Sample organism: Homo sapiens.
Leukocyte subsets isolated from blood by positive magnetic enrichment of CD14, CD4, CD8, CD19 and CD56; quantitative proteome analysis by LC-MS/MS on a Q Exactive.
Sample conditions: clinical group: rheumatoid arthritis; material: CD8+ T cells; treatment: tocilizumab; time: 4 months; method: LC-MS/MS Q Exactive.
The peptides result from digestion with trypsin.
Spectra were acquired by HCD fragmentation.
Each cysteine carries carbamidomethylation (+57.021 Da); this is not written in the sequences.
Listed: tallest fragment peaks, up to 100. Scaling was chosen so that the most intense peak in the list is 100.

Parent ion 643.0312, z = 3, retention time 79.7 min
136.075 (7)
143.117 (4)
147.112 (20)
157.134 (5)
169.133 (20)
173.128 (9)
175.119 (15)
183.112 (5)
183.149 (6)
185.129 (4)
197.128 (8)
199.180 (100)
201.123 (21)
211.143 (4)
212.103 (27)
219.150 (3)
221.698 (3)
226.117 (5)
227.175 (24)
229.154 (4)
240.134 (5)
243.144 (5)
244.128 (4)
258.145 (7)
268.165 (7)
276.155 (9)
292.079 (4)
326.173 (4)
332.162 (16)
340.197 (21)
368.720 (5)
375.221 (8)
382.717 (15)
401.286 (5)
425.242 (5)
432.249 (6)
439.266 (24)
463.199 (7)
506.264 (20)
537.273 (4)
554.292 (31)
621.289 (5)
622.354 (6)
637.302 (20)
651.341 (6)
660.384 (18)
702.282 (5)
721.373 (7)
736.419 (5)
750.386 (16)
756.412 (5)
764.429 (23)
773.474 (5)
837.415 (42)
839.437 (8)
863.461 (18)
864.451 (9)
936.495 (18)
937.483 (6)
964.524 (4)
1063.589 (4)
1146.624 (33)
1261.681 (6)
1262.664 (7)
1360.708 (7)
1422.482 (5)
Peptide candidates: {"ILPNKVDPLVSLMMVEK via the M+1 peak": "90%"}
Calculated mass: 1925.0730 Da | Cleavages seen: 12 of 16 | Source protein: 26S proteasome regulatory subunit 8 (PSMC5, P62195) | Position in protein: 126-142 | Measured neutral mass: 1926.072 Da (M+1 peak)
Assigned peaks: 147.112 y1 | 173.128 SL-CO internal | 183.112 SL-H2O internal | 183.149 LP-CO internal | 199.180 a2 | 201.123 SL internal | 211.143 LP internal | 212.103 PN internal | 227.175 b2 | 243.144 NK internal | 258.145 y2-H2O | 276.155 y2 | 332.162 SLM internal | 340.197 PNK internal | 375.221 y3 | 439.266 b8 2+ | 506.264 y4 | 554.292 PNKVD internal | 637.302 y5 | 651.341 PNKVDP internal | 750.386 y6 | 837.415 y7 | 936.495 y8 | 1146.624 y10 | 1360.708 y12